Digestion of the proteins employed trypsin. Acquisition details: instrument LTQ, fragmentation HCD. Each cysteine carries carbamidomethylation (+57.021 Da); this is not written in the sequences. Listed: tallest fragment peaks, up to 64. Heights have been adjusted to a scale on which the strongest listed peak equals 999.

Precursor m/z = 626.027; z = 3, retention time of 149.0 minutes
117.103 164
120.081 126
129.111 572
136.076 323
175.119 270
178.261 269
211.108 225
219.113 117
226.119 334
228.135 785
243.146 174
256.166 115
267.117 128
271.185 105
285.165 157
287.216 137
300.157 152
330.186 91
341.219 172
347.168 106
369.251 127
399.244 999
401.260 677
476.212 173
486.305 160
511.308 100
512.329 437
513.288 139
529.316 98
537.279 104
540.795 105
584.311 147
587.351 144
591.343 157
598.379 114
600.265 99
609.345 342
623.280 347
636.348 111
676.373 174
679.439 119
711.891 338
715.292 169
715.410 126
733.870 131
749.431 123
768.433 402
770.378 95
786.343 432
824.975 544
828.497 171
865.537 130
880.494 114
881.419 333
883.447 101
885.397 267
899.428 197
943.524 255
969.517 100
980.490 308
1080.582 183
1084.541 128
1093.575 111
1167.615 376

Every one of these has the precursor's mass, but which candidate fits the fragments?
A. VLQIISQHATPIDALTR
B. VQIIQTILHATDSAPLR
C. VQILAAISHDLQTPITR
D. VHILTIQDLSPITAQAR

VQILAAISHDLQTPITR, option C.

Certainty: 0.99
Peak identities: 175.119 [y1], 486.305 [y4], 587.351 [y5], 715.410 [y6], 828.497 [y7], 943.524 [y8], 1080.582 [y9], 540.795 [y9(2+)], 1167.615 [y10], 584.311 [y10(2+)], 676.373 [y12(2+)], 711.891 [y13(2+)], 768.433 [y14(2+)], 824.975 [y15(2+)], 228.135 [b2], 341.219 [b3], 880.494 [y16-17(2+)], 211.108 [b2-17], 256.166 [internal LAA], 369.251 [internal ILAA]